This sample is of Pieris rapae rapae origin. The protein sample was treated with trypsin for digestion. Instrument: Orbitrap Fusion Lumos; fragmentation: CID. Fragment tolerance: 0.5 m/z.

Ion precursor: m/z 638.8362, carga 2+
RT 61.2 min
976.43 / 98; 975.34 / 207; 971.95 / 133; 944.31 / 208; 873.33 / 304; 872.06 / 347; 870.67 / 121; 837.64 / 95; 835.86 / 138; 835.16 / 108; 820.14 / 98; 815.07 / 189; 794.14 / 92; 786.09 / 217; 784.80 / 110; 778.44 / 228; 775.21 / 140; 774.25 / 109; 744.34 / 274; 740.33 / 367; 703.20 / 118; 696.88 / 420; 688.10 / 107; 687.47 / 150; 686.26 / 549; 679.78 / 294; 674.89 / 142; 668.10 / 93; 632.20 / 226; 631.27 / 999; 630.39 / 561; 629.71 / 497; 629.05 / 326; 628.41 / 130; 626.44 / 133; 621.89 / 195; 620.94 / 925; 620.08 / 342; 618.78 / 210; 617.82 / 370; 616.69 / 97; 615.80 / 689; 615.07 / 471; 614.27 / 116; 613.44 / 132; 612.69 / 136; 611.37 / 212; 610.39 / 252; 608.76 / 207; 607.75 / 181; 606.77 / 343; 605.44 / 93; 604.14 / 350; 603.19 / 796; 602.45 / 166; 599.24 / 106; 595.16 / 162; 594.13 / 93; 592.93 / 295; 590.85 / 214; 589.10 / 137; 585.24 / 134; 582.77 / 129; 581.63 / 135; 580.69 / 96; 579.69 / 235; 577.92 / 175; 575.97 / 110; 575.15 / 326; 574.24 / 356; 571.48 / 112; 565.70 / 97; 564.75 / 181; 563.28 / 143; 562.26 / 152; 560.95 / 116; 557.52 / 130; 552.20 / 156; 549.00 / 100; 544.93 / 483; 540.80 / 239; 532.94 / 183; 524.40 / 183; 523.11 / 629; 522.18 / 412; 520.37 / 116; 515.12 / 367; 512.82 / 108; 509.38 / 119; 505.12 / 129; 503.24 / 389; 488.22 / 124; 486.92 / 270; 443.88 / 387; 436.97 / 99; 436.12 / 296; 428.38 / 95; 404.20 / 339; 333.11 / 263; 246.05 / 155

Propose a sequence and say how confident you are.
STLC(cam)ALGAVASAR, probability 0.99

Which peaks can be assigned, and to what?
246.05: y2; 333.11: y3; 404.20: y4; 503.24: y5; 505.12: a5; 515.12: b5-18; 544.93: y11(2+); 574.24: y6; 629.71: prec-18(2+); 631.27: y7; 632.20: y7 M+1; 703.20: b7; 744.34: y8; 774.25: b8; 873.33: b9; 944.31: b10; 975.34: y10; 976.43: y10 M+1

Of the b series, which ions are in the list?
b7, b8, b9 and b10.

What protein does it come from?
Sperm-associated antigen 6 (PIBRA_LOCUS5566, A0A9P0TAW0, Pieris brassicae), residues 202 to 214; the same sequence is also encoded elsewhere (other genes: 2).